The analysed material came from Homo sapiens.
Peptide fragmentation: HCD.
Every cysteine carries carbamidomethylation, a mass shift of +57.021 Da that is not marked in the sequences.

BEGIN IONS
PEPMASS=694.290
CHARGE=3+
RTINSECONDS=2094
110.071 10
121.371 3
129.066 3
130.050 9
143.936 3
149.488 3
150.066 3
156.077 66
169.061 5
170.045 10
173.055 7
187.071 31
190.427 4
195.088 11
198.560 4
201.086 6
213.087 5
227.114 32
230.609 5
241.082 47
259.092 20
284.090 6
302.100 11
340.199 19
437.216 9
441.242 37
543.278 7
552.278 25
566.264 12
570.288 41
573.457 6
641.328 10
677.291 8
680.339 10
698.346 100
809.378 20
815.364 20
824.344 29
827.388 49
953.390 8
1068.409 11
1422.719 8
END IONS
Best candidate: GHLEEEEEDGEEGAETLAH
Confidence in the match: 0.99
Mods: none | Formula: C84H125N23O39 | Monoisotopic mass: 2079.8505 Da | Observed mass: 2079.848 Da
Labelled peaks: 156.077 y1 +H, 227.114 y2 +A, 340.199 y3 +L, 441.242 y4 +T, 570.288 y5 +E, 641.328 y6 +A, 698.346 y7 +G, 827.388 y8 +E, 195.088 b2 +GH, 437.216 b4 +LE, 566.264 b5 +E, 824.344 b7 +EE, 953.390 b8 +E, 1068.409 b9 +D, 552.278 y5-H2O, 680.339 y7-H2O, 809.378 y8-H2O, 677.291 b6-H2O, 129.066 GA internal, 169.061 GE-H2O internal, 173.055 DG internal, 187.071 GE internal, 201.086 AE internal, 241.082 EE-H2O internal, 259.092 EE internal, 284.090 EDG-H2O internal, 302.100 EDG internal, 110.071 imm. H